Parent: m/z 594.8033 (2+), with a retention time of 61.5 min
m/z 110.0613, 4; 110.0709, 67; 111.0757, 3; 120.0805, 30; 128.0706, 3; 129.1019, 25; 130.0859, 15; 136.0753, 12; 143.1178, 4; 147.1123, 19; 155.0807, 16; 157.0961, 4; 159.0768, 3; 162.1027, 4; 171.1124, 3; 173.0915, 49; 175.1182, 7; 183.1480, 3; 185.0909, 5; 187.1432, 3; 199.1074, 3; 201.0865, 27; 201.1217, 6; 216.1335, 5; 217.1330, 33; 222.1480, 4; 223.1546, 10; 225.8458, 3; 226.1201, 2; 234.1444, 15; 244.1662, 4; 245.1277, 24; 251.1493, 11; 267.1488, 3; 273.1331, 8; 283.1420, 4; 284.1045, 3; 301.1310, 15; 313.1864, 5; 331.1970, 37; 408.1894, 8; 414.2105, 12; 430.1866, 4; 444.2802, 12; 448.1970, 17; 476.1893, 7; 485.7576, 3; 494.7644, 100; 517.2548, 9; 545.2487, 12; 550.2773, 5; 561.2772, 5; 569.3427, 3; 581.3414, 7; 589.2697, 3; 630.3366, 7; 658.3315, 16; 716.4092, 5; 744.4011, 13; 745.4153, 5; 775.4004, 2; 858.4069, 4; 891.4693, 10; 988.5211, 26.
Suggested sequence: AEPFYHLPSK 0.99
Modifications: none; Bonds covered: 8 of 9; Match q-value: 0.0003; From protein: Protein polybromo-1 (PBRM1, Q86U86); Residues: 405-414; Neutral mass: 1187.592 Da; Peptide ends: one end was not made by the enzyme
Assignments: 147.1123: y1 | 234.1444: y2 | 331.1970: y3 | 444.2802: y4 | 581.3414: y5 | 744.4011: y6 | 891.4693: y7 | 988.5211: y8 | 494.7644: y8++ | 201.0865: b2 | 858.4069: b7 | 129.1019: y1-H2O | 130.0859: y1-NH3 | 216.1335: y2-H2O | 313.1864: y3-H2O | 485.7576: y8-H2O++ | 550.2773: y9-H2O++ | 173.0915: a2 | 157.0961: internal-PS-CO | 185.0909: internal-PS | 217.1330: internal-PF-CO | 223.1546: internal-HL-CO | 245.1277: internal-PF | 251.1493: internal-HL | 273.1331: internal-YH-CO | 301.1310: internal-YH | 408.1894: internal-PFY | 414.2105: internal-YHL | 448.1970: internal-FYH | 545.2487: internal-PFYH | 561.2772: internal-FYHL | 658.3315: internal-PFYHL | 110.0709: immonium H | 120.0805: immonium F | 136.0753: immonium Y | 111.0757: immonium H isotope

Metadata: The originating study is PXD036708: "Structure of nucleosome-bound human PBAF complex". Sample from Homo sapiens. Cleavage enzyme: trypsin. Spectra were acquired by HCD fragmentation; the instrument was Q Exactive.